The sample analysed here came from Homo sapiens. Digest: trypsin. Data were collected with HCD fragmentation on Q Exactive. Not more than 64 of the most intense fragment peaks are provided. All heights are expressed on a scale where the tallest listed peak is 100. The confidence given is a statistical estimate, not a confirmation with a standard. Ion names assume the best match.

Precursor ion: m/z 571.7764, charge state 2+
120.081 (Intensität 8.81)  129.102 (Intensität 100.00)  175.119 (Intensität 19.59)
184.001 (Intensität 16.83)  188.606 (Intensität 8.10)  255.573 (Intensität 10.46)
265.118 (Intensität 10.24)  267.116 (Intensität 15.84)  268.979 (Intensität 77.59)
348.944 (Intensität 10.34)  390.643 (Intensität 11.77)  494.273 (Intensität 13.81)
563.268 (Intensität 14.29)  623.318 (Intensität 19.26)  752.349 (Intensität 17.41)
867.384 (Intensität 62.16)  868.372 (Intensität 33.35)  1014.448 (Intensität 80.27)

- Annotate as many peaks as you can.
  120.081 = imm. F | 175.119 = y1 | 494.273 = y4 | 563.268 = precursor-NH3 2+ | 623.318 = y5 | 752.349 = y6 | 867.384 = y7 | 1014.448 = y8

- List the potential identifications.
  KFDEEFTAR
Est. probability: 99%

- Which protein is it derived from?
  Protein diaphanous homolog 2 (DIAPH2, O60879), residues 503 to 511.

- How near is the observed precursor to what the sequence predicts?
  Calc. m/z 571.7775, error -1.9 ppm.

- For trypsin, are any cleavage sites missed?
  Yes: after K1 (1 in all).